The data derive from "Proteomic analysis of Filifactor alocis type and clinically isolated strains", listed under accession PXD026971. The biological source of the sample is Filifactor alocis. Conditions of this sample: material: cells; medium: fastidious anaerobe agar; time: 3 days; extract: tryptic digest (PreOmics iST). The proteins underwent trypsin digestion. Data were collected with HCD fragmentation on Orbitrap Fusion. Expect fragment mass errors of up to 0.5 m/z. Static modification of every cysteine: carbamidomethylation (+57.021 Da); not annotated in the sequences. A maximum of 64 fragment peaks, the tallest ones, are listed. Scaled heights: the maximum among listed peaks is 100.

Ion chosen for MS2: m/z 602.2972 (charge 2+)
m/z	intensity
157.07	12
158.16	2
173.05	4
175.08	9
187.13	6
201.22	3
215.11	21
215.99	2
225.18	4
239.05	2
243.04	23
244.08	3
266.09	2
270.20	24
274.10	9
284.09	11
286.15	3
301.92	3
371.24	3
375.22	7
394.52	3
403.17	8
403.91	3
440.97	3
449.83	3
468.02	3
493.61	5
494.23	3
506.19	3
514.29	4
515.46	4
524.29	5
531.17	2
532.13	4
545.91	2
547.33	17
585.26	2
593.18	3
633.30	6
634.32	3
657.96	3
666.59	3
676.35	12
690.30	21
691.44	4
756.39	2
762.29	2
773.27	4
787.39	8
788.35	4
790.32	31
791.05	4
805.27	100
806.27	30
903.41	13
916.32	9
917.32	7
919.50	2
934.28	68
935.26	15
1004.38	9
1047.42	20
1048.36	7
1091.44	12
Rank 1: GVLEDGTEEVR (prob. 99%)
Modifications: none
Bond coverage: 9 of 10
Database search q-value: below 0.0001
From protein: Elongation factor G (fusA, D6GR12)
Taxon: Filifactor alocis
Precursor neutral mass: 1202.580 Da
Order not shown by the fragments: G1-V2
Matched peaks:
b2+	157.07
y1+	175.08
b3+	270.20
y2+	274.10
a4+	371.24
y3+	403.17
y9++	524.29
y4+	532.13
y5+	633.30
y5+ M+1	634.32
y6+	690.30
y6+ M+1	691.44
a8+	773.27
y7-H2O+	787.39
y7+	805.27
y7+ M+1	806.27
y8-H2O+	916.32
y8+	934.28
y8+ M+1	935.26
y9+	1047.42
y9+ M+1	1048.36